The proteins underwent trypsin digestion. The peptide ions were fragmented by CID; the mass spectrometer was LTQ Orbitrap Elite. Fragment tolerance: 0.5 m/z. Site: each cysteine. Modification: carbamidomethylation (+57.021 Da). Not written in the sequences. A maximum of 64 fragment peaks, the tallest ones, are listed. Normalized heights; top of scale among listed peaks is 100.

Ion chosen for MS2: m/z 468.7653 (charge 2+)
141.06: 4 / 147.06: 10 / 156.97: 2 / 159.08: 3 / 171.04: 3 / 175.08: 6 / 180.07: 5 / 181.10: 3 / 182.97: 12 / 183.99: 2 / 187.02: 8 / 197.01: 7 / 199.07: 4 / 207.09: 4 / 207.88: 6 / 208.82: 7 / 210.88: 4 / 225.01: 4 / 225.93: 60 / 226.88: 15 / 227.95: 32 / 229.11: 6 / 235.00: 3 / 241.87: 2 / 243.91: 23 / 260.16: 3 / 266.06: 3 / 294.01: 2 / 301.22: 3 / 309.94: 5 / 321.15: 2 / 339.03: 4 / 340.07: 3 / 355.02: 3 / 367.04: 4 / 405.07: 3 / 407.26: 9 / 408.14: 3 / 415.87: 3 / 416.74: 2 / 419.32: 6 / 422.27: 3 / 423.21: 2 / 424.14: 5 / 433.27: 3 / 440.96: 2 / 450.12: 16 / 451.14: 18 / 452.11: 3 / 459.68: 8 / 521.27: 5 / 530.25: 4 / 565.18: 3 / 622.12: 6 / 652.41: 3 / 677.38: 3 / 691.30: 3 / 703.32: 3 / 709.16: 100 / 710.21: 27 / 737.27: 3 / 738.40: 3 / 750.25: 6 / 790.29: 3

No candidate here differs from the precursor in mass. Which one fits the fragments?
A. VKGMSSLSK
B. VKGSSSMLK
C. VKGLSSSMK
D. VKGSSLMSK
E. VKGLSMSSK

It's B: VKGSSSMLK. Count the b and y ions that match: 11 for A, 13 for B, 9 for C, 11 for D and 11 for E.

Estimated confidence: high
Annotated peaks:
| m/z | ion |
|---|---|
| 147.06 | y1 |
| 227.95 | b2 |
| 260.16 | y2 |
| 459.68 | precursor-H2O²⁺ |
| 565.18 | y5 |
| 677.38 | b7 |
| 691.30 | y7-H2O |
| 709.16 | y7 |
| 710.21 | y7 iso1 |
| 790.29 | b8 |